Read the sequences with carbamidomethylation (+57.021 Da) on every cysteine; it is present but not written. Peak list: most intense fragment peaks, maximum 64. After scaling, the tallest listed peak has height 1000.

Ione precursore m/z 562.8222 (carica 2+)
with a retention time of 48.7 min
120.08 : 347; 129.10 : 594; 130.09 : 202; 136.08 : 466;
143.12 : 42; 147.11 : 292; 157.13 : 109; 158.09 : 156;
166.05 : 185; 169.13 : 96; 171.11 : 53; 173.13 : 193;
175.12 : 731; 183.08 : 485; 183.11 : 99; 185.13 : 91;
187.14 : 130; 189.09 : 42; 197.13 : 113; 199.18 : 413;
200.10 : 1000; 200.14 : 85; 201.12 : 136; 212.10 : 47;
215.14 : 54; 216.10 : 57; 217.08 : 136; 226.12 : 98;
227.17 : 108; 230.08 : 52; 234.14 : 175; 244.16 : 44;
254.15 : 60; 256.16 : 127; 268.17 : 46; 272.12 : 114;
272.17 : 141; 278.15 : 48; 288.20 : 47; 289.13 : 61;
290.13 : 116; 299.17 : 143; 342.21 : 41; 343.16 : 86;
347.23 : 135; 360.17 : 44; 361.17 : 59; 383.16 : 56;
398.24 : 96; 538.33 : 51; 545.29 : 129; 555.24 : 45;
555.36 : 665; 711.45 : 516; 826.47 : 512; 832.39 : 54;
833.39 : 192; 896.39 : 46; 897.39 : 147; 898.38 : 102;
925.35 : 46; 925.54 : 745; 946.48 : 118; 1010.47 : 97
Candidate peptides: {"AQVDGVPVALR": "99%"}
Molecular formula: C49H85N15O15
Calculated monoisotopic mass: 1123.6350 Da
Mass error: -4.5 ppm
Share of listed intensity explained: 50%
Residues whose order the peaks leave open: A1-Q2, G5-V6, P7-A9
Fragment ions:
175.12	y1+
288.20	y2+
555.36	y5+
711.45	y7+
826.47	y8+
925.54	y9+
200.10	b2+
299.17	b3+
158.09	y1-NH3+
342.21	y3-NH3+
538.33	y5-NH3+
183.08	b2-NH3+
143.12	int. VA-CO
157.13	int. AL-CO
169.13	int. VP-CO
171.11	int. VA
185.13	int. AL
197.13	int. VP
254.15	int. GVP
268.17	int. PVA
272.12	int. VDG
343.16	int. QVD

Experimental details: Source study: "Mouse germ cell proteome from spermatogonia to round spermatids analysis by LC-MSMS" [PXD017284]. Sample species: Mus musculus. Recorded for this sample: material: male germ cells; fraction: fraction 2. The digestion used trypsin. MS instrument: Q Exactive HF | fragmentation: HCD.